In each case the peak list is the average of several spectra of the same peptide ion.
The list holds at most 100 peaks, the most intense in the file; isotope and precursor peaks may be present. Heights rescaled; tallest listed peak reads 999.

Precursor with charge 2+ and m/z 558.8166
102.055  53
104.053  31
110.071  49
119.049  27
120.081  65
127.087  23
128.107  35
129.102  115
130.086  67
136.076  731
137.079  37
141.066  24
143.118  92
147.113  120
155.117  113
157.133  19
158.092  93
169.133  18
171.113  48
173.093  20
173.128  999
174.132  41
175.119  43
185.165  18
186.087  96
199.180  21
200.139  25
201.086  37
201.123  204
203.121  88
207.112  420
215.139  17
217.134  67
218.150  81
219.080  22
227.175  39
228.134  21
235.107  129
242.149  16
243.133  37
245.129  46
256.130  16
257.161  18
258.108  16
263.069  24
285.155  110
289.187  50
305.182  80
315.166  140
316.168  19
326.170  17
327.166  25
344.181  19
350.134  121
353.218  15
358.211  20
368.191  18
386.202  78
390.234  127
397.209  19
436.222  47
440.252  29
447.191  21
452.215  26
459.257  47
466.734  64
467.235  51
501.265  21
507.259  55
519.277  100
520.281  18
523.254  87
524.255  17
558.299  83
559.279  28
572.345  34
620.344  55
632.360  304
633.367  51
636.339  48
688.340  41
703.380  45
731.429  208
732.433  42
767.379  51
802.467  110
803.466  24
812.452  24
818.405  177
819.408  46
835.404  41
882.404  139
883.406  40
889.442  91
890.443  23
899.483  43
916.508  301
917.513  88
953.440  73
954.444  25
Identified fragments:
147.113  y1
218.150  y2
289.187  y3
390.234  y4
519.277  y5
632.360  y6
731.429  y7
802.467  y8
916.508  y9
201.123  b2
315.166  b3
386.202  b4
899.483  b9
129.102  y1-H2O
130.086  y1-NH3
200.139  y2-H2O
501.265  y5-H2O
368.191  b4-H2O
173.128  a2
358.211  a4
285.155  internal NAV
326.170  internal LET-H2O
344.181  internal LET
102.055  immonium E
174.132  a2 M+1
316.168  b3 M+1
520.281  y5 M+1
633.367  y6 M+1
732.433  y7 M+1
803.466  y8 M+1
917.513  y9 M+1
Suggested sequence: SINAVLETAAK
Certainty: confident
Modifications: none; Molecular formula: C48H85N13O17; Calculated mass: 1115.6186 Da; Matched intensity: 45%; Protein's organism: Escherichia coli; Order not fixed by the main ion series: S1-I2

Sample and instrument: The sample analysed here came from Escherichia coli. How were the ions fragmented? By HCD.